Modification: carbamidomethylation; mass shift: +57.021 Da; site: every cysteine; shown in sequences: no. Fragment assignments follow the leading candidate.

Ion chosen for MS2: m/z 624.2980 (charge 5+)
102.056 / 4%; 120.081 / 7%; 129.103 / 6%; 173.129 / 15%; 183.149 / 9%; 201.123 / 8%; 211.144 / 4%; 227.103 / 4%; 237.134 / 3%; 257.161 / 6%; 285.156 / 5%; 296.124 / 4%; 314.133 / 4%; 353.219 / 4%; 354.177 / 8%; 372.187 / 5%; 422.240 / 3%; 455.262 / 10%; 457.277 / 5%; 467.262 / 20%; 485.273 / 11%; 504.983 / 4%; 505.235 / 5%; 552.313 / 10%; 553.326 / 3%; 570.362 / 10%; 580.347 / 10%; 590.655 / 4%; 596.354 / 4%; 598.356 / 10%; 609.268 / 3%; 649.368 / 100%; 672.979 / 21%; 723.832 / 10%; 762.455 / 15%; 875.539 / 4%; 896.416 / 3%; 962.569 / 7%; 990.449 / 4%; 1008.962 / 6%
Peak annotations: 672.979 [y16³⁺] | 173.129 [a2] | 723.832 [y11²⁺] | 201.123 [b2] | 120.081 [immonium F] | 1008.962 [y16²⁺] | 102.056 [immonium E] | 990.449 [y7] | 609.268 [y4]
Candidate: SLFTEPSEPLPEESKPVEMPFHHCHR
Est. probability: 0.60
Runners-up: n/a
Observed mass: 3116.454 Da
Likely interfering peptide: GGGLSLLPPPPGGK, 2+, precursor 623.86. Ions: 285.156 [b4] | 372.187 [b5] | 455.262 [y5] | 485.273 [b6] | 552.313 [y6] | 598.356 [b7] | 649.368 [y7] | 762.455 [y8] | 875.539 [y9] | 962.569 [y10]

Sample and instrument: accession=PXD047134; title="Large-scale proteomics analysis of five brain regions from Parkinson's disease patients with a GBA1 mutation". Biological source: Homo sapiens. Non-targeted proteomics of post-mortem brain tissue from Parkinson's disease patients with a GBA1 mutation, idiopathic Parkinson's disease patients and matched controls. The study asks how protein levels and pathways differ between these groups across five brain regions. The sample: material: brain tissue; clinical group: idiopathic Parkinson's disease. Protein digestion was performed with trypsin. The instrument in this experiment was Q Exactive HF; ions were fragmented by HCD.